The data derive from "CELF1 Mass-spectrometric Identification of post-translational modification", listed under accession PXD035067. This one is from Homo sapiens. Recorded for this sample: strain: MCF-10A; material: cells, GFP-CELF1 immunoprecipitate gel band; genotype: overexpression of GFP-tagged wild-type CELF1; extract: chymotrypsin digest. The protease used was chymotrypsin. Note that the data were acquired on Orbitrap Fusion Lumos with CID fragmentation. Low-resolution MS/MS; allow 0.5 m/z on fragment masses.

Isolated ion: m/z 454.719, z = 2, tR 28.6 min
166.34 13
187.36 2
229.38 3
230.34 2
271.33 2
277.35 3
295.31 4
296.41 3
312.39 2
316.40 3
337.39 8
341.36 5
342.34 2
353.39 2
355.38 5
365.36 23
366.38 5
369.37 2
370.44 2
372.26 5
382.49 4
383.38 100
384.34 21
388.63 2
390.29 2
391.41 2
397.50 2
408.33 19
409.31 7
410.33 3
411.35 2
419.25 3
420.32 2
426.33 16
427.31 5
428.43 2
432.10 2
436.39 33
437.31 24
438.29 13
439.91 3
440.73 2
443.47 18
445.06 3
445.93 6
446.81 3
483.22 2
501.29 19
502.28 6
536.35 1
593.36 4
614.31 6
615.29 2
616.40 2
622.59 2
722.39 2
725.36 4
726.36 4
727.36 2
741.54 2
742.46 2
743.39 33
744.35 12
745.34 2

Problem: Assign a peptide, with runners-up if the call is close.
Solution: SVEGQLEF, very strong, 99%

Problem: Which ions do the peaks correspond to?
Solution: 166.34 y1+, 295.31 y2+, 408.33 y3+, 593.36 y5+, 722.39 y6+, 316.40 b3+, 501.29 b5+, 614.31 b6+, 743.39 b7+, 390.29 y3-H2O+, 483.22 b5-H2O+, 725.36 b7-H2O+, 726.36 b7-NH3+, 409.31 y3+ iso1, 502.28 b5+ iso1, 615.29 b6+ iso1, 727.36 b7-NH3+ iso1, 744.35 b7+ iso1